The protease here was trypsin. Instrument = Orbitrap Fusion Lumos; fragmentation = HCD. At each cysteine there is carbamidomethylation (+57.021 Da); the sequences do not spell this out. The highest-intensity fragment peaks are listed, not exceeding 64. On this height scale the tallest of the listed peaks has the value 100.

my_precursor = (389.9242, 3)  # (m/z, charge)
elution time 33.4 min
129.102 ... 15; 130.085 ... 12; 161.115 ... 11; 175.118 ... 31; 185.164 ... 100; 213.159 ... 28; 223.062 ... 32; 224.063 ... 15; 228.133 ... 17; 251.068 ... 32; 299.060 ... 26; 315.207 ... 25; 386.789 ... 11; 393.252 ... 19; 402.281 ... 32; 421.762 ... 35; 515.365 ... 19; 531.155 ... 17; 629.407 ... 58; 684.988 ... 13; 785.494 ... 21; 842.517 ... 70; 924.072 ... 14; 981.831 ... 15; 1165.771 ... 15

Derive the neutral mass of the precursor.
In daltons, 1166.751, from (m/z − 1.00728) × 3.

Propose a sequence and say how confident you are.
LVIGGVNLVKR
Match confidence: near certain, 99%
Also possible: n/a

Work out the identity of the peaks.
a2 at 185.164, y8 at 842.517, y5 at 629.407, y8++ at 421.762, y3 at 402.281, y1 at 175.118, b2 at 213.159, y5++ at 315.207, y7 at 785.494, y7++ at 393.252, y4 at 515.365, internal-NL at 228.133

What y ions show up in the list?
y1, y3, y4, y5, y7 and y8.